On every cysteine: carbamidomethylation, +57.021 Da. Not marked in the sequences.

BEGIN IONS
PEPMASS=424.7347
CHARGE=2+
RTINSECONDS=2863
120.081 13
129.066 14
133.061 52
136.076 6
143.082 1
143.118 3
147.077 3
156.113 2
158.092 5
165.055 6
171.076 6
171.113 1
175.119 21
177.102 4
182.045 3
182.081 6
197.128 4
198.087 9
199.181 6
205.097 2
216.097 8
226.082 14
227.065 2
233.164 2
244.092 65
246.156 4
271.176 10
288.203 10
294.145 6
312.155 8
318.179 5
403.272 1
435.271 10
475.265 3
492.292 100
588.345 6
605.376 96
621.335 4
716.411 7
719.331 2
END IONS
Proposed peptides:
1) N[Deamidated]QLGFLR	0.85
2) NQ[Deamidated]LGFLR	0.15
Mods: deamidation on N1
Elemental formula: C38H61N11O11
Cleavages seen: 5 of 6
Protein: DDB1- and CUL4-associated factor 4-like protein 2 (DCAF4L2, Q8NA75)
Location: 32-38
Order not fixed by the main ion series: N1-Q2
Annotated peaks for the first candidate:
m/z 120.08: Imm-F
m/z 143.12: LG-CO internal
m/z 158.09: y1-NH3
m/z 171.11: LG internal
m/z 175.12: y1
m/z 177.10: GF-CO internal
m/z 205.10: GF internal
m/z 216.10: a2
m/z 226.08: b2-H2O
m/z 227.07: b2-NH3
m/z 244.09: b2
m/z 271.18: y2-NH3
m/z 288.20: y2
m/z 318.18: LGF internal
m/z 435.27: y3
m/z 475.27: y4-NH3
m/z 492.29: y4
m/z 588.35: y5-NH3
m/z 605.38: y5
m/z 716.41: y6-NH3

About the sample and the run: Sample species: Homo sapiens. Protease: trypsin. Precursors were fragmented using HCD.